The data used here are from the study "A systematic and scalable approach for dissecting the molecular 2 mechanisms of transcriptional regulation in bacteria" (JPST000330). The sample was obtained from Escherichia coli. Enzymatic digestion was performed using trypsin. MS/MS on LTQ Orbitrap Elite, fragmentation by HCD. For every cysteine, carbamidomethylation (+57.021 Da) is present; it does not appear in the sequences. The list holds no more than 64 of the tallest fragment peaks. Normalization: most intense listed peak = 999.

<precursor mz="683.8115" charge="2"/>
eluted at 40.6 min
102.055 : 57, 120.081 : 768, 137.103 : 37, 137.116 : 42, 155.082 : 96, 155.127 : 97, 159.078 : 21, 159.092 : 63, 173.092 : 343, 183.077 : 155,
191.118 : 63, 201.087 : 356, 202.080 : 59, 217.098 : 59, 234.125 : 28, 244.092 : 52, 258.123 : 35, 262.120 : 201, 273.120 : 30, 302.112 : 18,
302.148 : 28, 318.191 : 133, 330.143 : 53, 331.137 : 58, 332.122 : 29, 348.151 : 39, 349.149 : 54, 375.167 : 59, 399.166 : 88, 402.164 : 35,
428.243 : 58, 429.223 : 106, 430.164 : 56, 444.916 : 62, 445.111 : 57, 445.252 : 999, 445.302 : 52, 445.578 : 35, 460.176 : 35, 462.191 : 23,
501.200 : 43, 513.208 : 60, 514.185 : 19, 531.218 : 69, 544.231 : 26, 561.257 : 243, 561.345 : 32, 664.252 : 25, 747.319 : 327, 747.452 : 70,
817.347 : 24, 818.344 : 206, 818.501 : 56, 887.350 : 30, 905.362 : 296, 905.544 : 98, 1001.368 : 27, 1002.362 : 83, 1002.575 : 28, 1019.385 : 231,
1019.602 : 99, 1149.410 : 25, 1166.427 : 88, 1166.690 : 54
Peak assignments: 102.06 (a1), 120.08 (immonium F), 137.12 (y1-H2O), 155.13 (y1), 159.09 (immonium W), 173.09 (a2), 183.08 (b2-H2O), 201.09 (b2), 273.12 (internal NSA), 318.19 (y2), 330.14 (b3-H2O), 331.14 (internal FNS-H2O), 348.15 (b3), 349.15 (internal FNS), 428.24 (y3-H2O), 429.22 (y3-NH3), 430.16 (internal WDQ), 460.18 (internal SAWD), 462.19 (b4), 501.20 (internal AWDQ), 531.22 (b5-H2O), 544.23 (y4-NH3), 561.26 (y4)
Ranking: {"EAFNSAWDQYK(+8.01)": 0.99}
Modifications: a heavy SILAC label on K11
Chemical formula: C56[13C]6H83N13[15N]2O20
Calculated monoisotopic mass: 1365.6081 Da
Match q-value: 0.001
Protein match: Putative cation transport regulator ChaB (chaB, P0AE65)
Order not shown by the fragments: E1-A2, S5-W7, D8-Q9